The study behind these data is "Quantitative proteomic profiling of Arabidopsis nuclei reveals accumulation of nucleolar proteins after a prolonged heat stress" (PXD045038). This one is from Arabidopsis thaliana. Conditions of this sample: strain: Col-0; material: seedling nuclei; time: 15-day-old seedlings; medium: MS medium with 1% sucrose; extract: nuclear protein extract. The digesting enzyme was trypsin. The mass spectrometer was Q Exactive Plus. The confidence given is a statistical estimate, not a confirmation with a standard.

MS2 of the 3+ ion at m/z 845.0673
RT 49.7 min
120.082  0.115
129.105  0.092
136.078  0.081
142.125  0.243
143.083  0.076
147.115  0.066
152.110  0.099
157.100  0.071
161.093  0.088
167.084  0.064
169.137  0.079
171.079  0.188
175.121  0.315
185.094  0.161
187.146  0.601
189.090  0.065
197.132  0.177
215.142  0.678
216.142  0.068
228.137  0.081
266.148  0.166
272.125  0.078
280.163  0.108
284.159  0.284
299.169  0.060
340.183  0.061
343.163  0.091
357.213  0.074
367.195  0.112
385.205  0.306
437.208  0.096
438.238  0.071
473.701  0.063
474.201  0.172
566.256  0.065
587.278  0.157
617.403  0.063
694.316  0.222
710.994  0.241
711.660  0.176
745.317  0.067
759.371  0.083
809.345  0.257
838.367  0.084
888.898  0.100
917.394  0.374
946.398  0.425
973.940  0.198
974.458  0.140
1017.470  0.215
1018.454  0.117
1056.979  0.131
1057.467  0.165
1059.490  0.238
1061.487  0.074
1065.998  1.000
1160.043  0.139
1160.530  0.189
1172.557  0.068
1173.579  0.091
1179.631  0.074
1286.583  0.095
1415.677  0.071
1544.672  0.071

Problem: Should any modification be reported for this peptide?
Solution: Negative.

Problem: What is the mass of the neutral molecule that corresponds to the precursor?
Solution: Taking the proton mass 1.00728 off the m/z and then multiplying by 3 gives 2532.180 Da.

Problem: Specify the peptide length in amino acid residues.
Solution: 22 residues in total.

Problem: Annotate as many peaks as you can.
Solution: 175.121: y1 +R | 437.208: y3 +FD | 566.256: y4 +E | 694.316: y5 +Q | 809.345: y6 +D | 946.398: y7 +H | 473.701: y7²⁺ | 1059.490: y8 +L | 1172.557: y9 +L | 1415.677: y11 +EN | 1544.672: y12 +E | 838.367: y13²⁺ +M | 888.898: y14²⁺ +T | 917.394: y15²⁺ +G | 973.940: y16²⁺ +L | 1017.470: y17²⁺ +S | 1065.998: y18²⁺ +P | 1160.043: y20²⁺ +ST | 215.142: b2 +LT | 1056.979: y18-H2O²⁺ | 1057.467: y18-NH3²⁺ | 197.132: b2-H2O | 284.159: b3-H2O | 385.205: b4-H2O | 187.146: a2 | 167.084: internal PS-H2O | 185.094: internal PS | 120.082: imm F

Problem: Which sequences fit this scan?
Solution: LTSTPSLGTMEENLLHDQEFDR
Chance of being right: 99%
Not ruled out: none found

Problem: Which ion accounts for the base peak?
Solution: m/z: 1065.998 | Ion: y18²⁺ | Description: the last 18 residues (PSLGTMEENLLHDQEFDR), charge 2+

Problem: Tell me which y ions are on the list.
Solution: y1, y3, y4, y5, y6, y7, y8, y9, y11, y12, y13, y14, y15, y16, y17, y18 and y20.